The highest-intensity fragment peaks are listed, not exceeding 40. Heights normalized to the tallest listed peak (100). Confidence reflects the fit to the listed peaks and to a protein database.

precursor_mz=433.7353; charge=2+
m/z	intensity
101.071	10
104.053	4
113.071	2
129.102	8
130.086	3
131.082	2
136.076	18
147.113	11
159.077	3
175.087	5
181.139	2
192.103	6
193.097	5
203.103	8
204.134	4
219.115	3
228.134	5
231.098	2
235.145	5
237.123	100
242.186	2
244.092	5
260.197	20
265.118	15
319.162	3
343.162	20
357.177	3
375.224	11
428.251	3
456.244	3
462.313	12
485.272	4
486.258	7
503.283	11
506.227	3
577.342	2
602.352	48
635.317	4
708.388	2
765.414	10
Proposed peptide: TYVQDLK
Match confidence: 99%
Next best: none
Modified residues: none; Elemental formula: C39H63N9O13; Precursor mass error: +1.7 ppm; Intensity explained: 81%; Backbone bonds with an ion: 6 of 6; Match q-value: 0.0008; Protein: Pleckstrin homology domain-containing family G member 1 (PLEKHG1, Q9ULL1); Observed mass: 865.456 Da; Order not fixed by the main ion series: none
Ion assignments: 101.071 = imm Q, 129.102 = y1-H2O, 130.086 = y1-NH3, 136.076 = imm Y, 147.113 = y1, 228.134 = int. VQ, 237.123 = a2, 242.186 = y2-H2O, 244.092 = int. QD, 260.197 = y2, 265.118 = b2, 343.162 = int. VQD, 357.177 = int. QDL, 375.224 = y3, 456.244 = int. VQDL, 485.272 = y4-H2O, 486.258 = y4-NH3, 503.283 = y4, 506.227 = int. YVQD, 602.352 = y5, 765.414 = y6

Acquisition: Sample source (organism): Homo sapiens. Sample conditions: strain: HAP1; material: cells; dose: 5 µM; time: 4 hours; extract: diGly (ubiquitin remnant) peptide enrichment. The proteins were cleaved with trypsin. The mass spectrometer used was Q Exactive Plus, with HCD as the fragmentation method.